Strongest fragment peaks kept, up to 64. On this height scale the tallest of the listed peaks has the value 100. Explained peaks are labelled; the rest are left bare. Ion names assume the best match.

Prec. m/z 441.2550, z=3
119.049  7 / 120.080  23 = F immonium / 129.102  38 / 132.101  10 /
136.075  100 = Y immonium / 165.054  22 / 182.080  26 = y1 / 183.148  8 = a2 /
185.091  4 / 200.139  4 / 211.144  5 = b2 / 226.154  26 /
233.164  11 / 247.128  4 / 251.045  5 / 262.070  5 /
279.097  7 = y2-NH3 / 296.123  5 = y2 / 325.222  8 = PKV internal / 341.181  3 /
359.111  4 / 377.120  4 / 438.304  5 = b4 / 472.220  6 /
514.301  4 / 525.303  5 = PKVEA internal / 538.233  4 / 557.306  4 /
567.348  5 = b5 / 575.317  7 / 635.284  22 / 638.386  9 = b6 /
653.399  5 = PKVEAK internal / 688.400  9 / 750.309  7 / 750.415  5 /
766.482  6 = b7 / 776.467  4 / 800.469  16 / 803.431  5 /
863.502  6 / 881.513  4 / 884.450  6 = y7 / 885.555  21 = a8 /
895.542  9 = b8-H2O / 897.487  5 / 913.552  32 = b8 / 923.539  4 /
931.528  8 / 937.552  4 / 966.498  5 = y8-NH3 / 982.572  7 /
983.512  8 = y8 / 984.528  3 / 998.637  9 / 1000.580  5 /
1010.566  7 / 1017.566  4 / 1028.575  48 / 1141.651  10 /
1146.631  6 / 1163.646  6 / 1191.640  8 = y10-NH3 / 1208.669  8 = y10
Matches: {"LPKVEAKFINY": "99%"}
PTMs: none | Molecular formula: C64H100N14O16 | Precursor mass error: -0.8 ppm | Intensity explained: 45% | Bond coverage: 10 of 10 | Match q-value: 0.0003 | From protein: Nucleophosmin (NPM1, P06748) | Location: 261-271 | Neutral mass: 1320.743 Da | Stretches of unproven order: none

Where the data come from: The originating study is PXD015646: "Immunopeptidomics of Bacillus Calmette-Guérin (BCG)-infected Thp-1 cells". The study looks for mycobacterial peptides presented by HLA molecules on THP-1 macrophages infected with BCG, to find new tuberculosis vaccine antigens. HLA class I (W6/32) peptides were eluted from infected cells under several conditions (live or heat-killed BCG, with or without IFN-gamma plus anti-IL10, harvested at 1 or 7 days). Each sample was split into two HPLC fraction pools. PMA-differentiated THP-1 cells infected with BCG-GFP; lysis, immunoprecipitation with W6/32 (HLA class I), acid elution, RP-HPLC cleanup into two pooled fractions (odd/even); nanoLC-MS/MS on Orbitrap Fusion Lumos, HCD, searched with no enzyme specificity. The sample: organism: Homo sapiens infected with Mycobacterium bovis BCG; strain: THP-1; material: macrophage-like cells (PMA-differentiated); treatment: infection with BCG-GFP; extract: HLA class I-bound peptides (W6/32 immunoprecipitation); fraction: pooled odd HPLC fractions. A protease was not used on the sample before the peptides were measured. For these measurements the instrument was Orbitrap Fusion Lumos.